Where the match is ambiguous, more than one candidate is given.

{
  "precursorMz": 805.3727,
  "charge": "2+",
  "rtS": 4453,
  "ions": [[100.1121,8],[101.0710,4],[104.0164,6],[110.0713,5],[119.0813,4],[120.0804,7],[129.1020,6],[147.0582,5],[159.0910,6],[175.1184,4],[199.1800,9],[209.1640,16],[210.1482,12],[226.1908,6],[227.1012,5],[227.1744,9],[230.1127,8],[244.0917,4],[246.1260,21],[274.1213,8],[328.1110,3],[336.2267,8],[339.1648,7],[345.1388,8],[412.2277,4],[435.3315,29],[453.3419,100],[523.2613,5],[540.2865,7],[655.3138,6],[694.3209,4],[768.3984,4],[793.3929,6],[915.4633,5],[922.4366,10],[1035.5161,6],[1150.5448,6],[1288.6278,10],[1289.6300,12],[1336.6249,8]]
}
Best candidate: C[+71.0371]VWDIEVQNNYR
Assignment confidence: 70%
Precursor neutral mass: 1608.731 Da
Fragment assignments: 101.0710 is Q immonium; 147.0582 is a1; 159.0910 is W immonium; 175.1184 is y1; 246.1260 is a2; 274.1213 is b2; 694.3209 is y5; 793.3929 is y6; 922.4366 is y7; 1035.5161 is y8; 1150.5448 is y9; 1336.6249 is y10

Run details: Species in the dataset: Mycobacterium tuberculosis and Homo sapiens. Proteins digested by filter-aided sample preparation (FASP) with trypsin; shotgun LC-MS/MS on an Ultimate 3000 nano-LC coupled to a Q Exactive mass spectrometer, data-dependent acquisition. Sample conditions: extract: FASP tryptic digest. The proteins had been digested by trypsin. Setup: Q Exactive, HCD.